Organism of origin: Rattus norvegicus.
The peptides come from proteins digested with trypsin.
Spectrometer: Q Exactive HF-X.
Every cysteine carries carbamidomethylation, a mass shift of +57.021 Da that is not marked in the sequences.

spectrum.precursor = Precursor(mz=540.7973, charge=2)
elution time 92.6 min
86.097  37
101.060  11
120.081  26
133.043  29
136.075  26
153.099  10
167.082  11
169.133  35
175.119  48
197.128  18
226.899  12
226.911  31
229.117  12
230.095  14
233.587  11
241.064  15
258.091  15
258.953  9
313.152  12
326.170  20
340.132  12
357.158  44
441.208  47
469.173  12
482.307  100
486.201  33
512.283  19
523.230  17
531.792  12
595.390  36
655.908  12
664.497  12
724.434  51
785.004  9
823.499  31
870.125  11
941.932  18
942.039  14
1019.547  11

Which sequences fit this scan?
{"CPVQ[Deamidated]IPPIR": "99%"}

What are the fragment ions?
y1 175.12
y4 482.31
y5 595.39
y6 724.43
y7 823.50
b2 258.09
b3 357.16
b4 486.20
b4-NH3 469.17
a1 133.04
a2 230.10
parent-H2O^2 531.79
int(PV-CO) 169.13
int(PV) 197.13
int(VQ[Deamidated]) 229.12
int(PVQ[Deamidated]) 326.17
imm. L/I 86.10

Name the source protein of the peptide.
Keratinocyte proline-rich protein (Kprp, Q7TQM5), residues 385 to 393.

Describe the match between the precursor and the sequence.
From the calculated m/z, 540.7972, an error of +0.3 ppm follows.

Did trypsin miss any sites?
No site was missed.